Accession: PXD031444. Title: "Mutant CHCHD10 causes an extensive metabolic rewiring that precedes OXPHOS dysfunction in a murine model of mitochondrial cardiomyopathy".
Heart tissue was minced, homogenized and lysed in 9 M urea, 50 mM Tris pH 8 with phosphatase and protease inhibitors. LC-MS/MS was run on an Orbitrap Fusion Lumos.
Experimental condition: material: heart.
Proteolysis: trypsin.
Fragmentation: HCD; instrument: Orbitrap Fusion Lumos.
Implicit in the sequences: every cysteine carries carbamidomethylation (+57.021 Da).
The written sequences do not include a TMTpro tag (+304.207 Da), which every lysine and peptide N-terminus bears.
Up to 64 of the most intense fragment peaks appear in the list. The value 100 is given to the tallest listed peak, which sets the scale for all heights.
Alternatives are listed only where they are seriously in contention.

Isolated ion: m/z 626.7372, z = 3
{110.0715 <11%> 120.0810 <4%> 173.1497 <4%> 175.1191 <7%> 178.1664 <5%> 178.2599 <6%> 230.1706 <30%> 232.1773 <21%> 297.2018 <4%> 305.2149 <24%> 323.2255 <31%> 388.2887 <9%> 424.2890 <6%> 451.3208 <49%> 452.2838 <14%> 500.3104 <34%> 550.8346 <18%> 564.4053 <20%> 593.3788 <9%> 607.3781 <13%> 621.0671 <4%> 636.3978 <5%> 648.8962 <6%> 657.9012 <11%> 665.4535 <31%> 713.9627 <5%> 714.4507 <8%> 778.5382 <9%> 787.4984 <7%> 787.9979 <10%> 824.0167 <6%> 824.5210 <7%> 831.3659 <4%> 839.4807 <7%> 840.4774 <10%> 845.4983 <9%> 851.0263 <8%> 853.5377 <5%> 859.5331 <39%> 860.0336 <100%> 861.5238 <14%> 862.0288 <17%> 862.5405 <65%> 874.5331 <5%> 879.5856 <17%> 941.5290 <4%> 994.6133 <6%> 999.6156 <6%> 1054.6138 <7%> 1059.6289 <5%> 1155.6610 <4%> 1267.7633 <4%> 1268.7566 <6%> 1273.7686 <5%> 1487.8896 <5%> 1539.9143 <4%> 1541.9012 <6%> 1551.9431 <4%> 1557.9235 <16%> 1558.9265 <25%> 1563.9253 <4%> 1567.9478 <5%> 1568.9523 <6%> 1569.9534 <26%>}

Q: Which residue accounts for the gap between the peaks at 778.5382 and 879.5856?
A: The match is threonine (T): gap 101.0474, residue mass 101.0477.

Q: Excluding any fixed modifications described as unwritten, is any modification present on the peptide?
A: No reportable modification.

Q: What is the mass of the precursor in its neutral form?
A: With 1.00728 as the proton mass, (m/z − 1.00728) × 3 = 1877.190 Da.

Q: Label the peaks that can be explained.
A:
451.3208,y1 +K
564.4053,y2 +L
665.4535,y3 +T
778.5382,y4 +I
879.5856,y5 +T
994.6133,y6 +D
713.9627,y7(2+) +K
452.2838,b1 +F
999.6156,b3 +KD
500.3104,b3(2+)
550.8346,b4(2+) +T
607.3781,b5(2+) +I
657.9012,b6(2+) +T
648.8962,b6-H2O(2+)
424.2890,a1
120.0810,imm(F)
305.2149,whole tag

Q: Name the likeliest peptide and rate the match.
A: FKDTITLK
Conf.: secure, 99%